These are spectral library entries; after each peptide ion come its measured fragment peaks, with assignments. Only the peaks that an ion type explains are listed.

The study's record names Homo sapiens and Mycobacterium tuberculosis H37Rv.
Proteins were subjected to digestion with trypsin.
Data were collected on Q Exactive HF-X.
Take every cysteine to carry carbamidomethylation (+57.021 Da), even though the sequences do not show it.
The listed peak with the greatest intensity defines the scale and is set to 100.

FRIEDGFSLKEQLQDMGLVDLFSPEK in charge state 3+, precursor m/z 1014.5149
101.0710 21 immonium Q
120.0810 99 immonium F
129.1020 100 y1-H2O
147.1130 25 y1
227.1020 19 int(PE)
240.0970 15 int(EQ-H2O)
242.1500 13 int(QL)
258.1080 13 int(EQ)
373.2070 87 y3
460.2400 50 y4
546.3030 15 b4
607.3080 16 y5
652.8350 23 b11-H2O^2+
661.3300 64 b5
661.8400 25 b11^2+
720.3930 26 y6
725.8690 24 b12^2+
782.4110 13 b13^2+
835.4190 26 y7
865.4190 27 b7
903.9540 28 b15^2+
934.4790 18 y8
952.4520 29 b8
1008.8440 17 precursor-NH3^3+
1037.5420 26 a9
1065.5360 73 b9
1104.5909 44 y10
1161.5760 24 b20^2+
1193.6300 21 b10
1235.6331 29 y11
1350.6600 35 y12
1461.6930 17 y13-NH3
1478.7190 22 y13
1591.8051 13 y14
Certainty: confident